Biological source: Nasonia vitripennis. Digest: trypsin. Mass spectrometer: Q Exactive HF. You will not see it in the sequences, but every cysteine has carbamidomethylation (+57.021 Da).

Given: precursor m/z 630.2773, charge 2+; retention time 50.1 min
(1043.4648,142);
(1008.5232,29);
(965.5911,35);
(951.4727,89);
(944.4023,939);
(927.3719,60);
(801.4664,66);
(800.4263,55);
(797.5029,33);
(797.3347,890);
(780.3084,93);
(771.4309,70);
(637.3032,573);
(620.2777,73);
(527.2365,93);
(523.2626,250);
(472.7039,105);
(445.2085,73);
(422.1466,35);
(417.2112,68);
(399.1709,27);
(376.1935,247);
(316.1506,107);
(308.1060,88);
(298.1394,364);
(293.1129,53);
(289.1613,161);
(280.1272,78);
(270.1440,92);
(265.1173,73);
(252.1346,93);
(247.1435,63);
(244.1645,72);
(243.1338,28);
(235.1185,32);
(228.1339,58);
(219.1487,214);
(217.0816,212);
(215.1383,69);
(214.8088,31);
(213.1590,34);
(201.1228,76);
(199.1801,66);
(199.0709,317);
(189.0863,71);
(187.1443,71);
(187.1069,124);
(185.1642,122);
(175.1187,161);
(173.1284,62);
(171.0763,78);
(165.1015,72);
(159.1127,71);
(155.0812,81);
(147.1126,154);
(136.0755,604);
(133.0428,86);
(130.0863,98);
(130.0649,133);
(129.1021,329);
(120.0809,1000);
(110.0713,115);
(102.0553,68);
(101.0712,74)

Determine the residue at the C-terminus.
That is arginine (R).

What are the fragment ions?
y(1) +R 175.1187, y(2) +N 289.1613, y(3) +S 376.1935, y(4) +F 523.2626, y(5) +N 637.3032, y(6) +C 797.3347, y(6)++ 399.1709, y(7) +F 944.4023, y(7)++ 472.7039, y(8) +V 1043.4648, b(2) +ES 217.0816, b(3) +V 316.1506, y(5)-NH3 620.2777, y(6)-NH3 780.3084, y(7)-NH3 927.3719, b(2)-H2O 199.0709, b(3)-H2O 298.1394, b(4)-H2O 445.2085, a(1) 102.0553, a(2) 189.0863, int SV-CO 159.1127, int SV 187.1069, int VF-CO 219.1487, int VF 247.1435, int FC 308.1060, int FCN 422.1466, immonium F 120.0809, immonium C(cam) 133.0428

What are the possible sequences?
ESVFCNFSNR
Reliability: very strong, 99%